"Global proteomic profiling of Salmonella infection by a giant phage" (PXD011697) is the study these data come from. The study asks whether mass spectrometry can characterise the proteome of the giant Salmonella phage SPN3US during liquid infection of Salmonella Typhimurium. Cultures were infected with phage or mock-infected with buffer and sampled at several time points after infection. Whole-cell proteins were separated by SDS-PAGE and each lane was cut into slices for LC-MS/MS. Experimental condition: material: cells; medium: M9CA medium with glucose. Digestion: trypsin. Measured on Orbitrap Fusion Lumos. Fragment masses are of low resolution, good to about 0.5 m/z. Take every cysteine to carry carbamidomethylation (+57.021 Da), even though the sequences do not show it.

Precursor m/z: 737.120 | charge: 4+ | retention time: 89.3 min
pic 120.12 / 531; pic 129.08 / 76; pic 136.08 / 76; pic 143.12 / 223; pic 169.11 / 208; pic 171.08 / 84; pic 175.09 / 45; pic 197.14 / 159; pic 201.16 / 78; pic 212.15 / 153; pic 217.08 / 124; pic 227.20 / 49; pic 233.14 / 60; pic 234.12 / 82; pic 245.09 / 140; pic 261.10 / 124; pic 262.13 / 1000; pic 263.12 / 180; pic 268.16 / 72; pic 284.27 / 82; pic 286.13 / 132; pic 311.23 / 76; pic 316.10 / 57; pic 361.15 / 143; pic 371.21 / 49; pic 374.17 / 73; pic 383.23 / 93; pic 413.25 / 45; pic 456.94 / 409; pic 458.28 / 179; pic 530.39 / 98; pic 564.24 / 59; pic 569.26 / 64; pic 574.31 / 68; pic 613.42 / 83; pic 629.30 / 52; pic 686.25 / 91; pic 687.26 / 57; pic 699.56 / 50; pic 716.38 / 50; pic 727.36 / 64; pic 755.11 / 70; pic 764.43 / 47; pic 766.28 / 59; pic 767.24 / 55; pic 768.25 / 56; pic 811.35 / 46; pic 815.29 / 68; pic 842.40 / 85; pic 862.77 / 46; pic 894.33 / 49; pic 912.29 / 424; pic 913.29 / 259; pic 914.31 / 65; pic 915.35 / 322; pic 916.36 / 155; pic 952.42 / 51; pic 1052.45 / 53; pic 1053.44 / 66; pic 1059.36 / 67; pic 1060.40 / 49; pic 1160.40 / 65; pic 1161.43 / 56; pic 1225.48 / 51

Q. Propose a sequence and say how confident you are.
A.
1. FNVPVADADLEKLPYITFPEGSEEHK | firm, 99%

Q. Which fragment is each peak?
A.
m/z 120.12: imm. F
m/z 129.08: y1-H2O+
m/z 136.08: imm. Y
m/z 234.12: a2+
m/z 245.09: b2-NH3+
m/z 262.13: b2+
m/z 284.27: y2+
m/z 361.15: b3+
m/z 413.25: y3+
m/z 456.94: y8++
m/z 458.28: b4+
m/z 530.39: y9++
m/z 629.30: y5+
m/z 686.25: y6+
m/z 815.29: y7+
m/z 894.33: y8-H2O+
m/z 912.29: y8+
m/z 913.29: y8+ M+1
m/z 952.42: y16++
m/z 1059.36: y9+
m/z 1060.40: y9+ M+1
m/z 1160.40: y10+
m/z 1161.43: y10+ M+1